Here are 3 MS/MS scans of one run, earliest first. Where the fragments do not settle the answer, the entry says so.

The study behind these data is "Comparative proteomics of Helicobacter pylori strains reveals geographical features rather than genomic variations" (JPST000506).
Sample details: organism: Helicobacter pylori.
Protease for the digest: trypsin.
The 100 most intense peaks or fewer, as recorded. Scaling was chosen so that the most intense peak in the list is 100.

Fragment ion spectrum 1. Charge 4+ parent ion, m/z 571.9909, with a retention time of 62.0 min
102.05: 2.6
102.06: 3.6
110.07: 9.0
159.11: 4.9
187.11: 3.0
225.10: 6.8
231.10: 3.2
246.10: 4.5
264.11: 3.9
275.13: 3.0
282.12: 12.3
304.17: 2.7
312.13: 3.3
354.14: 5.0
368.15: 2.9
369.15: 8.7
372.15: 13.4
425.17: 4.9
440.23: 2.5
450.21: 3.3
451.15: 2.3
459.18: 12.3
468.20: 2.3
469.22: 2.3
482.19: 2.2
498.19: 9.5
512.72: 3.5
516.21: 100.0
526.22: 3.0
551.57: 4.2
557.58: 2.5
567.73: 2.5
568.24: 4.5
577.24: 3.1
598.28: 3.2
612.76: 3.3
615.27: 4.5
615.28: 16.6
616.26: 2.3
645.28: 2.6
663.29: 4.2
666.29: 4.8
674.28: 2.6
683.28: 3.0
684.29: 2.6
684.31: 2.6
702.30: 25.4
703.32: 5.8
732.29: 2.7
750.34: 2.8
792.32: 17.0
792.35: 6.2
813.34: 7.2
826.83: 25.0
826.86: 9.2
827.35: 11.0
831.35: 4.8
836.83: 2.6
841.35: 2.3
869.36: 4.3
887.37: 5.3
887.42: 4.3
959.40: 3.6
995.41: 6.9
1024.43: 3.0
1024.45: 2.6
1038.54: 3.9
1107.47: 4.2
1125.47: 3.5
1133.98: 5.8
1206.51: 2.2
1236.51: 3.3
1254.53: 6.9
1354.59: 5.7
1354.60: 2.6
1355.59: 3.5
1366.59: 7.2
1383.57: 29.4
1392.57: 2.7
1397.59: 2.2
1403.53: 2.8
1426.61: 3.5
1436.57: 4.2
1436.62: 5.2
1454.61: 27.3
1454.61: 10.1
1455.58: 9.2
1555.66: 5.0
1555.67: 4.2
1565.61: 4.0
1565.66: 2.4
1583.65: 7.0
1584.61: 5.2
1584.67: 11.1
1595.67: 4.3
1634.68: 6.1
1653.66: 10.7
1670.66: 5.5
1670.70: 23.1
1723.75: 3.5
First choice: (+57.02)-TEHTHSHHTEEAESVGSHSE
ID confidence: possible, 55%
Lower-ranked matches: TEH(+57.02)THSHHTEEAESVGSHSE (unlikely, 15%); something unlisted (unlikely, 30%)
Peaks accounted for (best match):
372.15 y3
459.18 y4
516.21 y5
615.27 y6
702.30 y7
831.35 y8
425.17 b3
526.22 b4
663.29 b5
887.37 b7
1024.43 b8
512.72 b8^2+
1125.47 b9
1254.53 b10
1383.57 b11
1454.61 b12
1583.65 b13
792.32 b13^2+
1670.70 b14
354.14 y3-18
498.19 y5-18
813.34 y8-18
645.28 b5-18
732.29 b6-18
869.36 b7-18
1107.47 b9-18
1236.51 b10-18
683.28 b11-18^2+
1436.57 b12-18
1565.66 b13-18
826.83 b14-18^2+
1426.61 a12
1555.66 a13
567.73 p-17^4+
159.11 internal-SV-28
187.11 internal-SV
225.10 internal-HS
231.10 internal-TE
264.11 internal-GSH-18
275.13 internal-HH
282.12 internal-GSH
369.15 internal-GSHS
110.07 imm(H)

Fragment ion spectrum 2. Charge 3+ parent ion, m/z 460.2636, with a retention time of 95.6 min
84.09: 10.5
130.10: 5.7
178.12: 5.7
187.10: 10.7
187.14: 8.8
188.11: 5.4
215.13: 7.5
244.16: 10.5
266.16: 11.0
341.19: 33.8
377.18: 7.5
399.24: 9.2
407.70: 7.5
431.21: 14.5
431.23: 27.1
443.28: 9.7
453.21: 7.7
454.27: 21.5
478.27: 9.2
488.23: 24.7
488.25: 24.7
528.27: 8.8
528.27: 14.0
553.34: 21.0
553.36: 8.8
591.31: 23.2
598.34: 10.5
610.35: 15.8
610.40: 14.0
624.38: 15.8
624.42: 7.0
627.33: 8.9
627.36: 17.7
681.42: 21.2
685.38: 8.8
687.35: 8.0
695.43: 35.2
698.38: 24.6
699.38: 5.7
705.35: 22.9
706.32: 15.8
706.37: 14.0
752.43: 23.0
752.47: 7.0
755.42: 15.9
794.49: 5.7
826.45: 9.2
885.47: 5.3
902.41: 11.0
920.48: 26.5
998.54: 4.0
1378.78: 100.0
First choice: KGSSAPVAAGVIH(+57.02)K
ID confidence: possible, 55%
Lower-ranked matches: KGSSAPVAAGVIHK(+57.02) (unlikely, 10%); (+57.02)-KGSSAPVAAGVIHK (unlikely, 5%); something unlisted (unlikely, 30%)
Peaks accounted for (best match):
341.19 y2
454.27 y3
553.34 y4
610.35 y5
752.43 y7
431.23 b5
528.27 b6
627.36 b7
698.38 b8
826.45 b10
1378.78 p

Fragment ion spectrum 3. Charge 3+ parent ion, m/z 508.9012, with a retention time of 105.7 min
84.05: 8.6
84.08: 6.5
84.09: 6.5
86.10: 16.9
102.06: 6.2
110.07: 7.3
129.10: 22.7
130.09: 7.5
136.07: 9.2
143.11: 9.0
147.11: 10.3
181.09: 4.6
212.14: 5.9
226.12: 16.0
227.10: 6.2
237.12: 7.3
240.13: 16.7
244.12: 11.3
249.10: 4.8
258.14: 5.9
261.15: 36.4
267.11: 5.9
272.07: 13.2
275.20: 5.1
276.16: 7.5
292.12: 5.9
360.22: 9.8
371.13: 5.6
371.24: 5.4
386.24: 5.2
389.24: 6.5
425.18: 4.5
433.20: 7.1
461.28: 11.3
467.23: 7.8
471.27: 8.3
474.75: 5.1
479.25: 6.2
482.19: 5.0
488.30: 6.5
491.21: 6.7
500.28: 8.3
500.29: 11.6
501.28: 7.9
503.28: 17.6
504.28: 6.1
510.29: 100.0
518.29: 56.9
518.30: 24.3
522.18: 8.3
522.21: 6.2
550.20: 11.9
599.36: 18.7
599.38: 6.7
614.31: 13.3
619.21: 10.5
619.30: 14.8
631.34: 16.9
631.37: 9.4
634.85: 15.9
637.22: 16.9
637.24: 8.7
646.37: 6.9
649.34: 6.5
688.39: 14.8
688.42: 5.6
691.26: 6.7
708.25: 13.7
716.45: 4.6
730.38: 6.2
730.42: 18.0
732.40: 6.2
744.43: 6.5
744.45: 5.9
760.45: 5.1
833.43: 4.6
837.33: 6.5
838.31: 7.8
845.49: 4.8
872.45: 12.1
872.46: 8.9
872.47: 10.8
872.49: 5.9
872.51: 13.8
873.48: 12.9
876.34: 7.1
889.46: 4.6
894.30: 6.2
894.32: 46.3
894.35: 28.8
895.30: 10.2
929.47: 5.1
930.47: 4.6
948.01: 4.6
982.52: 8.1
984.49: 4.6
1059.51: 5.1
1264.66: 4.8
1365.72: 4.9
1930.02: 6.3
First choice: N(-17.03)GEEHSAEGLGTVNK
ID confidence: likely, 65%
Lower-ranked matches: something unlisted (unlikely, 35%)
Peaks accounted for:
147.11 y1
261.15 y2
360.22 y3
518.29 y5
631.37 y6
688.39 y7
637.22 b6
708.25 b7
894.32 b9
129.10 y1-18
130.09 y1-17
244.12 y2-17
500.28 y5-18
479.25 y10-18^2+
619.21 b6-18
425.18 internal-EHSA
84.08 imm(K-17)
86.10 imm(L/I)
102.06 imm(E)
110.07 imm(H)